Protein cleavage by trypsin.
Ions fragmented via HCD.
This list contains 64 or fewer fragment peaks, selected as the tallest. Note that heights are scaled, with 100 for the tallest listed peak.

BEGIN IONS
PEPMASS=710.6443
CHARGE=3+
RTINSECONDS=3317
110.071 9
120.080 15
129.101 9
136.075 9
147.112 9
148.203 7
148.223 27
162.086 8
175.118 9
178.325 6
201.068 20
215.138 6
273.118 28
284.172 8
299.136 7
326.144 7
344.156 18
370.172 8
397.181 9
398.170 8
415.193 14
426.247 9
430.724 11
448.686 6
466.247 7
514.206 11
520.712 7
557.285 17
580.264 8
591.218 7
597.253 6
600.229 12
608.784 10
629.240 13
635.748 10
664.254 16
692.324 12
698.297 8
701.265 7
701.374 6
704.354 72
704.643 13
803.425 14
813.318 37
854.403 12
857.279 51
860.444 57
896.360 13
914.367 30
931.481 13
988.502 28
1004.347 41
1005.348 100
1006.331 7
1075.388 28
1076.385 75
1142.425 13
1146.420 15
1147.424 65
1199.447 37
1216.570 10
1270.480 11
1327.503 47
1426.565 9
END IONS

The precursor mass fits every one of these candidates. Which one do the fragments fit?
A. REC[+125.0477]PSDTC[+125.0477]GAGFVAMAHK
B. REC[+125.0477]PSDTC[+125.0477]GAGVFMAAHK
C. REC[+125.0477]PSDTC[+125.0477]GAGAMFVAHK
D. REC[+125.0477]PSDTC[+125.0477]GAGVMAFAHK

REC[+125.0477]PSDTC[+125.0477]GAGVFMAAHK, candidate B.

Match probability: 99%
Peaks accounted for:
m/z 110.071: immonium H
m/z 120.080: immonium F
m/z 129.101: y1-H2O
m/z 147.112: y1
m/z 284.172: y2
m/z 426.247: y4
m/z 430.724: y8++
m/z 448.686: b7-H2O++
m/z 466.247: y9++
m/z 514.206: b3
m/z 557.285: y5
m/z 591.218: b9-H2O++
m/z 600.229: b9++
m/z 608.784: y11++
m/z 635.748: b10++
m/z 664.254: b11++
m/z 698.297: b5
m/z 704.354: y6
m/z 704.643: p-H2O+++
m/z 803.425: y7
m/z 813.318: b6
m/z 860.444: y8
m/z 896.360: b7-H2O
m/z 914.367: b7
m/z 931.481: y9
m/z 988.502: y10
m/z 1142.425: b8
m/z 1199.447: b9
m/z 1216.570: y11
m/z 1270.480: b10
m/z 1327.503: b11
m/z 1426.565: b12